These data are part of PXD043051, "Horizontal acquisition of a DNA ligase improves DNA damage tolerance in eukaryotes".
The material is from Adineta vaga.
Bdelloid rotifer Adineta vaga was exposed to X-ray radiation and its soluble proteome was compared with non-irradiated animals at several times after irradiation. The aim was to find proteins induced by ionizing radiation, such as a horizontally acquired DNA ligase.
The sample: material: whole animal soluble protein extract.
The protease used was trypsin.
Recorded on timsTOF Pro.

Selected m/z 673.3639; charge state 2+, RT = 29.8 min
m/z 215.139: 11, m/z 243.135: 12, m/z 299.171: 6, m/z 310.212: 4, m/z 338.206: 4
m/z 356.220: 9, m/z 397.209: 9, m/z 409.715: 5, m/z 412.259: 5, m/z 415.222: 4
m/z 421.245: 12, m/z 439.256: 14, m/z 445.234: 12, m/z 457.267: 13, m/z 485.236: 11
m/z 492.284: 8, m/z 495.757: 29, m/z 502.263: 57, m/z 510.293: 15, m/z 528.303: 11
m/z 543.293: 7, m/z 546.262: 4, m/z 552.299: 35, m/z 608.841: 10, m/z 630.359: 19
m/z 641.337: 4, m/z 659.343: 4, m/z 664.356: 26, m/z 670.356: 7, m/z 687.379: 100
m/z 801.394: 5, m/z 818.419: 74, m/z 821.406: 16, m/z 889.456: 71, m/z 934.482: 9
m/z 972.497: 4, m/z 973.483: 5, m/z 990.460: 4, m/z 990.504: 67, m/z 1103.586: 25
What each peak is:
502.263	y4
630.359	y5 +K
687.379	y6 +G
818.419	y7 +M
409.715	y7²⁺
889.456	y8 +A
445.234	y8²⁺
990.504	y9 +T
495.757	y9²⁺
1103.586	y10 +L
552.299	y10²⁺
608.841	y11²⁺ +L
243.135	b2 +EL
356.220	b3 +L
457.267	b4 +T
528.303	b5 +A
659.343	b6 +M
485.236	y4-NH3
670.356	y6-NH3
801.394	y7-NH3
972.497	y9-H2O
973.483	y9-NH3
543.293	y10-H2O²⁺
338.206	b3-H2O
439.256	b4-H2O
510.293	b5-H2O
641.337	b6-H2O
215.139	a2
664.356	precursor-H2O²⁺
Best candidate: ELLTAMGKPTER - 99%
PTMs: none | Formula: C57H100N16O19S | Theoretical neutral mass: 1344.7071 Da | Share of listed intensity explained: 89% | Cleavages seen: 8 of 11 | Neutral mass: 1344.713 Da | Stretches of unproven order: P9-R12